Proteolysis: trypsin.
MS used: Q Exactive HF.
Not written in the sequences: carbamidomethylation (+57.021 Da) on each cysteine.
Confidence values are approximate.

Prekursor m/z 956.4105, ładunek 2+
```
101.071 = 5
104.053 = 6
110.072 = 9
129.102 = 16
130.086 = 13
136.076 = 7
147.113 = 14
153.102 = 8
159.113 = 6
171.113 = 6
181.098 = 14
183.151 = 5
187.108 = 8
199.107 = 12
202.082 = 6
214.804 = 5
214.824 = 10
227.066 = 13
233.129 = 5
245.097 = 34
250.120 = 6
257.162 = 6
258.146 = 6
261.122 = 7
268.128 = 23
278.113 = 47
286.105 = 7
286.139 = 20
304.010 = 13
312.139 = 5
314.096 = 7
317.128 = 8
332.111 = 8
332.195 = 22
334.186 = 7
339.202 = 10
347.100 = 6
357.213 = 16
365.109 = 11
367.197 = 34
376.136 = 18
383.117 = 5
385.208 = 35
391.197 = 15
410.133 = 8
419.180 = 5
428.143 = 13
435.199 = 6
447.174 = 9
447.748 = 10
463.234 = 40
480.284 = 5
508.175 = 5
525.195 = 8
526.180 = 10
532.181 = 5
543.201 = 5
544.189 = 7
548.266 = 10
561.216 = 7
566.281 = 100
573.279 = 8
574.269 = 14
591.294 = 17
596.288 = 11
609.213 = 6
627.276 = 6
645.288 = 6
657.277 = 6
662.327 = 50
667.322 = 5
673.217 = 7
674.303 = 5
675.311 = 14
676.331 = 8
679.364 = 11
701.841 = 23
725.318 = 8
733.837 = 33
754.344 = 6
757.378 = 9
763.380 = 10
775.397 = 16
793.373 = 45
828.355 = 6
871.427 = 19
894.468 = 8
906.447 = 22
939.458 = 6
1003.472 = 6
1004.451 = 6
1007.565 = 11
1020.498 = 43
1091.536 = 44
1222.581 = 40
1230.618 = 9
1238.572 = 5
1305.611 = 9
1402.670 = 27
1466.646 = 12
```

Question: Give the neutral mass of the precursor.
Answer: By the relation M = (m/z − 1.00728) × 2, M is 1910.806 Da.

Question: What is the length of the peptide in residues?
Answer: 17 residues.

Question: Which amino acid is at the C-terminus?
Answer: The residue is lysine (K).

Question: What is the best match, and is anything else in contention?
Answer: EDSNPM[+15.9949]MANLMAQMGQK
Posterior probability: 85%
Other contenders: EDSNPMM[+15.9949]ANLMAQMGQK 15%
The fragments leave the site open.

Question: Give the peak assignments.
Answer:
147.113,y_1
332.195,y_3
463.234,y_4
591.294,y_5
662.327,y_6
793.373,y_7
906.447,y_8
1020.498,y_9
1091.536,y_10
1222.581,y_11
1466.646,y_13
733.837,y_13^2+
332.111,b_3
543.201,b_5
129.102,y_1-H2O
130.086,y_1-NH3
257.162,y_2-H2O
258.146,y_2-NH3
574.269,y_5-NH3
1003.472,y_9-NH3
1305.611,y_12-CH4SO
1402.670,y_13-CH4SO
701.841,y_13-CH4SO^2+
725.318,y_13-NH3^2+
227.066,b_2-H2O
314.096,b_3-H2O
428.143,b_4-H2O
525.195,b_5-H2O
526.180,b_5-NH3
673.217,b_6-NH3
317.128,MAN internal
376.136,PM[+15.9949]M internal
447.174,PM[+15.9949]MA internal
561.216,PM[+15.9949]MAN internal
674.303,PM[+15.9949]MANL internal
101.071,immonium Q
104.053,immonium M

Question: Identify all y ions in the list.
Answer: y1, y3, y4, y5, y6, y7, y8, y9, y10, y11 and y13.